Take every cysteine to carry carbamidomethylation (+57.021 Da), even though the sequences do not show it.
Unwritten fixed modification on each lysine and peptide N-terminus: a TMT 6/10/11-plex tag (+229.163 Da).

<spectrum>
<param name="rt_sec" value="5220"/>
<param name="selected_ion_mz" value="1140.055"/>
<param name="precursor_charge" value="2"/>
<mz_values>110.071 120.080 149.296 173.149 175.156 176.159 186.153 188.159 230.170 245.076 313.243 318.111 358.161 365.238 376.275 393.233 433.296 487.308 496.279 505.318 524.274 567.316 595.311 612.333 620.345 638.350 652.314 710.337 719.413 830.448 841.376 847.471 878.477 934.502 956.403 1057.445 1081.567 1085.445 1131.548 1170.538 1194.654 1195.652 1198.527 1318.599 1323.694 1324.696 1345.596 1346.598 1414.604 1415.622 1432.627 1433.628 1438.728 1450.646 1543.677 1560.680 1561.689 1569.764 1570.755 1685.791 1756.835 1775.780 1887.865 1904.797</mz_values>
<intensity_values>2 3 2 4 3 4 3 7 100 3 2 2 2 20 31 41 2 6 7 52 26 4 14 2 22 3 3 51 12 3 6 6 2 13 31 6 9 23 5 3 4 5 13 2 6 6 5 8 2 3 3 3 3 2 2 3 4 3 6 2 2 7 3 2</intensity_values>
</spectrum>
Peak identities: y1 (376.275), y2 (505.318), y3 (620.345), y4 (719.413), y5 (847.471), y6 (934.502), y7 (1081.567), y8 (1194.654), y9 (1323.694), y10 (1438.728), y11 (1569.764), b1 (393.233), b2 (524.274), b3 (595.311), b4 (710.337), b5 (841.376), b6 (956.403), b7 (1085.445), b8 (1198.527), b9 (1345.596), b10 (1432.627), b11 (1560.680), y2-H2O (487.308), y5-NH3 (830.448), a1 (365.238), a2 (496.279), a3 (567.316), a7 (1057.445), a8 (1170.538), int. DE (245.076), int. MAD (318.111), int. DEL (358.161), immonium F (120.080), cleaved tag (230.170), y8 13C (1195.652), y9 13C (1324.696), b9 13C (1346.598), b10 13C (1433.628), b11 13C (1561.689)
Suggested sequence: YMADMDELFSQVDEK - 99%
Formula: C94[13C]8H157N19[15N]2O33S2; Calculated mass: 2278.0903 Da; Backbone bonds with an ion: 14 of 14; Neutral mass: 2278.095 Da; Order not fixed by the main ion series: none

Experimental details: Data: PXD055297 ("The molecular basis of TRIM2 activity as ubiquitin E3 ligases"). The study covers Homo sapiens and Mus musculus. Conditions of this sample: method: TMT isobaric labelling, high pH reversed-phase fractionation, nanoLC-MS/MS DDA; fraction: fraction 11. Proteolysis was carried out with trypsin. Dissociation method: HCD.